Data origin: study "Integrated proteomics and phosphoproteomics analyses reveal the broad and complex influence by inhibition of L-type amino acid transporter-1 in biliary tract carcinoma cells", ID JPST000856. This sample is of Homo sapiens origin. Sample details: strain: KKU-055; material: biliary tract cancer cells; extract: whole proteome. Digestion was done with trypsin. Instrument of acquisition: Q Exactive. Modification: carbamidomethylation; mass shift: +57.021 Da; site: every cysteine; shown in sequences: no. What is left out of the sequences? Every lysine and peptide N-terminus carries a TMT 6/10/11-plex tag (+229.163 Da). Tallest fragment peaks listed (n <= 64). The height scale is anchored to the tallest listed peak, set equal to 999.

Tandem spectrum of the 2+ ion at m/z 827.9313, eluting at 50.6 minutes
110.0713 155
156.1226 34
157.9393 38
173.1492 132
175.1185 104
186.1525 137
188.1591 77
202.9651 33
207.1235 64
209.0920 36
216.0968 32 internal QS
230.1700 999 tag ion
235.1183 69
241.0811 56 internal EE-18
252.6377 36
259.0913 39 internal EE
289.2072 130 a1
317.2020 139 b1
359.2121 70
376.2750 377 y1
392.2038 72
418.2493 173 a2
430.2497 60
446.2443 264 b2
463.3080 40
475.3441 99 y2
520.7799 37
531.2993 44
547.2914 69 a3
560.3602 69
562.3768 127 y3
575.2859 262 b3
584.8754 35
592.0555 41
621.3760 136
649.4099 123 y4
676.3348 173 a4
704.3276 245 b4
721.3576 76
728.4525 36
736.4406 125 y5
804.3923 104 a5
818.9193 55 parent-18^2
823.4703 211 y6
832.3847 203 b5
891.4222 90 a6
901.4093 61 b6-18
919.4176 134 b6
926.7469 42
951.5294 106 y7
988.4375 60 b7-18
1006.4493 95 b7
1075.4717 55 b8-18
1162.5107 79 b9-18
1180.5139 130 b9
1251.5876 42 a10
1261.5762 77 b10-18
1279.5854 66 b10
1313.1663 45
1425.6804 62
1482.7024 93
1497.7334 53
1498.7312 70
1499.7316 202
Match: SEEEQSSSSVK (99%)
Modified residues: only the fixed ones | Precursor mass error: +1.1 ppm | Intensity explained: 69% | Bond coverage: 10 of 10 | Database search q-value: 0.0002 | Protein: Heterogeneous nuclear ribonucleoproteins C1/C2 (HNRNPC, P07910) | Residues: 233-243 | Measured neutral mass: 1653.848 Da